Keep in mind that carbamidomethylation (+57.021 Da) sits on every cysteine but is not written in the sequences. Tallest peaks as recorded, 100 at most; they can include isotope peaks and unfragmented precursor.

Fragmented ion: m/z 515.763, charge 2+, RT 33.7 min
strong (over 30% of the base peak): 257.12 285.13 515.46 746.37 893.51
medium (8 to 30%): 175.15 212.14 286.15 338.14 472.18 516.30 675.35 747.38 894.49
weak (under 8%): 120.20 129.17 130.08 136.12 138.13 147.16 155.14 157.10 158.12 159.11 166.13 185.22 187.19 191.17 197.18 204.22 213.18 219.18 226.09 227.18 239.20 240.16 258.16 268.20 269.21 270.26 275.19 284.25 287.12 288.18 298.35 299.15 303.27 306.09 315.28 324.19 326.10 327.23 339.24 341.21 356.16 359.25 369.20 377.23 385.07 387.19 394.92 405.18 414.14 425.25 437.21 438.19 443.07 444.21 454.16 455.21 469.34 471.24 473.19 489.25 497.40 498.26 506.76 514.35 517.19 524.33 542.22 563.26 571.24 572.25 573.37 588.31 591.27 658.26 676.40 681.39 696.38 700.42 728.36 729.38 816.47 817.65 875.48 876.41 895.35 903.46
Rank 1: HFASVWQR - 0.99
Modified residues: none; Monoisotopic mass: 1029.5144 Da; Matched intensity: 66%; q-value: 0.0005; From protein: Aspartyl/asparaginyl beta-hydroxylase (ASPH, Q12797); Taxon: Homo sapiens; Observed mass: 1029.511 Da
Assignments: 120.20 imm. F | 158.12 y1-NH3+ | 159.11 imm. W | 175.15 y1+ | 257.12 a2+ | 285.13 b2+ | 303.27 y2+ | 338.14 b3-H2O+ | 356.16 b3+ | 425.25 b4-H2O+ | 472.18 y3-NH3+ | 473.19 y3-NH3+ isotope | 489.25 y3+ | 506.76 p-H2O++ | 524.33 b5-H2O+ | 588.31 y4+ | 675.35 y5+ | 676.40 y5+ isotope | 746.37 y6+ | 747.38 y6+ isotope | 875.48 y7-H2O+ | 893.51 y7+ | 894.49 y7+ isotope

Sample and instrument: The analysed material came from Homo sapiens. Sample details: run type: fraction series; strain: HCCLM3; material: cultured cells; health: hepatocellular carcinoma; medium: DMEM with 10% fetal bovine serum; extract: whole-cell lysate tryptic peptides, high-pH reversed-phase fractionated; fraction: 6. Enzymatic digestion was performed using trypsin. Instrument: Q Exactive HF (fragmentation by HCD). Fragments were measured at unit resolution, so match them within 0.5 m/z.